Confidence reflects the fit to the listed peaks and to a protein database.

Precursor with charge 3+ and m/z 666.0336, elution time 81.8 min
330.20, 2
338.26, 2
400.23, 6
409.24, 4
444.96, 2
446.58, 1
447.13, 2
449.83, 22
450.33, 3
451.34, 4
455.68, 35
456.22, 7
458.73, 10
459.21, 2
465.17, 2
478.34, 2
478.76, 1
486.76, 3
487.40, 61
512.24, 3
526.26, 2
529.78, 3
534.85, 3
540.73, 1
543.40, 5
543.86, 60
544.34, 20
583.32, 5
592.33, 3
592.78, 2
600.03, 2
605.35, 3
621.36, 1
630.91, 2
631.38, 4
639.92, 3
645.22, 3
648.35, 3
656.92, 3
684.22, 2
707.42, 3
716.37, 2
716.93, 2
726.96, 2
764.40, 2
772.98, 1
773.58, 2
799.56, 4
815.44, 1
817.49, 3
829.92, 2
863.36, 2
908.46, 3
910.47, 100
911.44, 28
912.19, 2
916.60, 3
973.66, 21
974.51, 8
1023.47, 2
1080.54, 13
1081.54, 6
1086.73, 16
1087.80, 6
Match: (+304.21)-ILQGTVGIPETGGMYR
Estimated probability: 99%
Other possibilities: none
Formula: C82[13C]7H147N21[15N]2O26S
Intensity explained: 71%
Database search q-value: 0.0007
Protein's organism: Streptomyces formicae
Measured neutral mass: 1995.079 Da
Order taken from the database: I1-T5, P9-E10, G13-R16
Annotated peaks:
| m/z | ion |
|---|---|
| 455.68 | y8^2 |
| 487.40 | b7^2 |
| 512.24 | y9^2 |
| 526.26 | y4 |
| 543.86 | b8^2 |
| 583.32 | y5 |
| 656.92 | b10^2 |
| 707.42 | b11^2 |
| 799.56 | b5-H2O |
| 817.49 | b5 |
| 910.47 | y8 |
| 911.44 | y8+i |
| 916.60 | b6 |
| 973.66 | b7 |
| 974.51 | b7+i |
| 1023.47 | y9 |
| 1080.54 | y10 |
| 1081.54 | y10+i |
| 1086.73 | b8 |
| 1087.80 | b8+i |

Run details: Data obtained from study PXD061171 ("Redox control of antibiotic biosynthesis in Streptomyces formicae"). The sample was obtained from Streptomyces formicae. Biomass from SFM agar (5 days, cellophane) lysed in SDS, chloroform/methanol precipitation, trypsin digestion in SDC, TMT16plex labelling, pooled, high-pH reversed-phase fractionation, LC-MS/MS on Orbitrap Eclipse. Experimental condition: material: whole-cell biomass; medium: SFM agar; time: 5 days growth. Proteolysis: trypsin. Precursors were fragmented using CID; instrument: Orbitrap Eclipse. Fragment masses are of low resolution, good to about 0.5 m/z.